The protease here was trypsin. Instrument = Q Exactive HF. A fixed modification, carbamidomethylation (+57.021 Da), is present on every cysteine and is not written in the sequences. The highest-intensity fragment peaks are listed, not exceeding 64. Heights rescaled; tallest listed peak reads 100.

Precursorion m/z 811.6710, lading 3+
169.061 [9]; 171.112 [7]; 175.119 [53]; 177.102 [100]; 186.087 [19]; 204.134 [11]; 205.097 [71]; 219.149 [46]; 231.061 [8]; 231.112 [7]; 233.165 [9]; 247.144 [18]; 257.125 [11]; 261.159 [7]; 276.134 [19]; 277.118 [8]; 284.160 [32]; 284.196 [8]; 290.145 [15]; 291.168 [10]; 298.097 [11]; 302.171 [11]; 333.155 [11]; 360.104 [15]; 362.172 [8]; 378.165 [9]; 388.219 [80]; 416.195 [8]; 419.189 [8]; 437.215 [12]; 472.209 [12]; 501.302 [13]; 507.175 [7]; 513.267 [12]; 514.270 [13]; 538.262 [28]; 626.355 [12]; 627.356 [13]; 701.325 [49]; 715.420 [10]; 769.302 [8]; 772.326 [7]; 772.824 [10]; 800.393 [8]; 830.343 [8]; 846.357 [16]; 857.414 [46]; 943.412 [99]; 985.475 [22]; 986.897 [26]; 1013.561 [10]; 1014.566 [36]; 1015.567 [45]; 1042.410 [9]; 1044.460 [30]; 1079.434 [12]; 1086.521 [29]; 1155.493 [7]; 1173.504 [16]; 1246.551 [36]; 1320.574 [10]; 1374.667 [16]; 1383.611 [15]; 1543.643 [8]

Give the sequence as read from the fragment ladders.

The 3+ precursor ion, m/z 811.6710, has neutral mass 2431.991 Da.

y series read C-terminus first; origin at water plus a proton (19.018):
y1 175.119: +156.101 = R
y2 290.145: +115.026 = D
y3 437.215: +147.070 = F
y4 538.262: +101.047 = T
y5 701.325: +163.063 = Y
y6 800.393: +99.068 = V
y7 857.414: +57.021 = G
y8 985.475: +128.061 = Q
y9 1086.521: +101.046 = T
y10 1246.551: +160.030 = C(+57.02)
y11 1383.611: +137.060 = H
y12 1543.643: +160.032 = C(+57.02)
Between the last y ion and the whole peptide (MH+): 889.36 = a gap of unknown composition

Series: b; read from: N-terminus; start: a proton (1.007):
b2 205.097: +204.090 = a gap (could be F + G, in either order)
b3 276.134: +71.037 = A
b4 333.155: +57.021 = G

From b 333.155, y 1543.643 and the neutral mass: 557.21 = a gap of unknown composition

That gives <204.090>AG<557.21>CHCTQGVYTFDR; these steps do not settle the rest.

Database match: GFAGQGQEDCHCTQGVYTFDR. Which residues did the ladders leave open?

204.090 Da is GF, whose residues add up to 204.090.
557.21 Da is QGQED, whose residues add up to 557.208.
Whole peptide: calculated 2431.991 Da, measured 2431.991.

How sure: near certain
Ion assignments: y1 = 175.119 | a2 = 177.102 | GQ internal = 186.087 | b2 = 205.097 | AGQ internal = 257.125 | b3 = 276.134 | y2 = 290.145 | CH internal = 298.097 | b4 = 333.155 | y3 = 437.215 | y4 = 538.262 | y5 = 701.325 | y12++ = 772.326 | y12++ iso1 = 772.824 | y6 = 800.393 | y7 = 857.414 | y8 = 985.475 | y16++ = 986.897 | y17-NH3++ = 1042.410 | y18++ = 1079.434 | y9 = 1086.521 | y10 = 1246.551 | y11 = 1383.611 | y12 = 1543.643